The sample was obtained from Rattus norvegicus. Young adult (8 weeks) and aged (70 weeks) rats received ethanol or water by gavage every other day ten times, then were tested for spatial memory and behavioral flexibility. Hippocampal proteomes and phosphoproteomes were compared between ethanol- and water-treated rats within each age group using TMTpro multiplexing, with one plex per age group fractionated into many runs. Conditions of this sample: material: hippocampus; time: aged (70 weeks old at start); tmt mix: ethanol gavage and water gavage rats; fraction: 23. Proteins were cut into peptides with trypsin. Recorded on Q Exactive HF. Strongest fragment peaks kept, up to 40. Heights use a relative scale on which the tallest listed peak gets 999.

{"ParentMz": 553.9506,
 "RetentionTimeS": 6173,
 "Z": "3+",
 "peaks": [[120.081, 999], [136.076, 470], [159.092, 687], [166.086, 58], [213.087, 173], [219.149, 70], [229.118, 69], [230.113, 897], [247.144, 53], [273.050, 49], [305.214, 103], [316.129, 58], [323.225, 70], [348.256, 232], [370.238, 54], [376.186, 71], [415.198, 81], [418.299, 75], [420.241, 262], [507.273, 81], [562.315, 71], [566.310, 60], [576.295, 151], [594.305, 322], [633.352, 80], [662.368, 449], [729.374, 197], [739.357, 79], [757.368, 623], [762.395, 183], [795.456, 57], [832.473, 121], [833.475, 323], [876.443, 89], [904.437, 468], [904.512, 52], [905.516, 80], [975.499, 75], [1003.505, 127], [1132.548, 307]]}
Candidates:
- (tmtpro)-EQAEVGGMGALFF | 90%
Modifications: a TMTpro tag on the N-terminus; Chemical formula: C69[13C]7H115N15[15N]2O22S; Calculated monoisotopic mass: 1658.8299 Da; Matched intensity: 18%; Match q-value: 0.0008; Stretches of unproven order: E1-Q2, V5-G7, M8-F12
Peak identities: 166.086: y1+, 562.315: b2+, 633.352: b3+, 762.395: b4+, 975.499: b7+, 120.081: F immonium, 305.214: cleaved tag